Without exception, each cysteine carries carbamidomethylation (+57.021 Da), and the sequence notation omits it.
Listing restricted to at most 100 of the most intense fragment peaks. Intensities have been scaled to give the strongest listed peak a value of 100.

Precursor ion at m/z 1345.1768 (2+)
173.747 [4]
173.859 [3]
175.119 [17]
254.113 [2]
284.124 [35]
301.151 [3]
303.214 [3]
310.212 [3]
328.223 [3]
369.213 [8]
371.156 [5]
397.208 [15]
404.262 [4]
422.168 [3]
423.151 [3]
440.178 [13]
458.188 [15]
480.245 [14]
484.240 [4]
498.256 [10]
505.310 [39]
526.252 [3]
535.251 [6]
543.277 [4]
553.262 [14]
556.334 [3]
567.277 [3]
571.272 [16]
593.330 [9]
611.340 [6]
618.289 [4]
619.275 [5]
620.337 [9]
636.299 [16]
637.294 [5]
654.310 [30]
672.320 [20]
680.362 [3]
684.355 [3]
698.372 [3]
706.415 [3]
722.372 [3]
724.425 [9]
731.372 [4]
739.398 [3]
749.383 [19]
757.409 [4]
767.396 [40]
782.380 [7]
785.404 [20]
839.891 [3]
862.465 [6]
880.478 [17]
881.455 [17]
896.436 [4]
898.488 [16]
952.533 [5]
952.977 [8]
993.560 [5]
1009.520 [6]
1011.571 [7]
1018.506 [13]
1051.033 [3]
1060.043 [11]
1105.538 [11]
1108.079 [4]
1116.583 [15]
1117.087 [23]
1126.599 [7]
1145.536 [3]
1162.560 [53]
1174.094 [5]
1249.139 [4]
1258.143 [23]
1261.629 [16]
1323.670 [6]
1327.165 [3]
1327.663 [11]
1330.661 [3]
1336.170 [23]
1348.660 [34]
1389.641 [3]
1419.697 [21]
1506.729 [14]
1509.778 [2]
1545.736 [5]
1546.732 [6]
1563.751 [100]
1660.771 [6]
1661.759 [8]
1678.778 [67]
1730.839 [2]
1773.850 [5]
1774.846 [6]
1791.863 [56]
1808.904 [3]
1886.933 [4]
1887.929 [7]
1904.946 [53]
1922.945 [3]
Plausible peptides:
1) SSPADITILLDGSASVGSHNFDTTKR [0.99]
Chemical formula: C114H185N33O42
Theoretical neutral mass: 2688.3355 Da
Cleavages seen: 22 of 25
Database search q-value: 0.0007
Protein's organism: Homo sapiens
Cleavage: one end was not made by the enzyme
Stretches of unproven order: S1-A4
Annotated peaks:
* 175.12 = y1
* 254.11 = b3-18
* 284.12 = PAD internal
* 303.21 = y2
* 310.21 = ITI-18 internal
* 328.22 = ITI internal
* 371.16 = SPAD internal
* 397.21 = PADI internal
* 404.26 = y3
* 440.18 = b5-18
* 458.19 = b5
* 498.26 = PADIT internal
* 505.31 = y4
* 543.28 = a6
* 553.26 = b6-18
* 571.27 = b6
* 611.34 = PADITI internal
* 620.34 = y5
* 654.31 = b7-18
* 672.32 = b7
* 757.41 = a8
* 782.38 = y15(2+)
* 785.40 = b8
* 839.89 = y16(2+)
* 880.48 = b9-18
* 881.46 = y7
* 896.44 = y17(2+)
* 898.49 = b9
* 952.98 = y18(2+)
* 993.56 = b10-18
* 1009.52 = y19(2+)
* 1011.57 = b10
* 1018.51 = y8
* 1051.03 = y20-18(2+)
* 1060.04 = y20(2+)
* 1105.54 = y9
* 1108.08 = y21-17(2+)
* 1116.58 = y21(2+)
* 1117.09 = y21(2+) iso1
* 1126.60 = b11
* 1145.54 = y10-17
* 1162.56 = y10
* 1174.09 = y22(2+)
* 1249.14 = y24-18(2+)
* 1261.63 = y11
* 1323.67 = b14-18
* 1330.66 = y12-18
* 1336.17 = prec-18(2+)
* 1348.66 = y12
* 1419.70 = y13
* 1506.73 = y14
* 1509.78 = b16-18
* 1545.74 = y15-18
* 1546.73 = y15-17
* 1563.75 = y15
* 1660.77 = y16-18
* 1661.76 = y16-17
* 1678.78 = y16
* 1773.85 = y17-18
* 1774.85 = y17-17
* 1791.86 = y17
* 1808.90 = b19
* 1886.93 = y18-18
* 1887.93 = y18-17
* 1904.95 = y18
* 1922.95 = b20

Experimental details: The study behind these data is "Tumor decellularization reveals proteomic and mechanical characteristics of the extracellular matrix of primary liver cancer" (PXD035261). The sample originates from Homo sapiens. The proteins underwent trypsin digestion. Fragmentation: HCD; instrument: Orbitrap Fusion Lumos.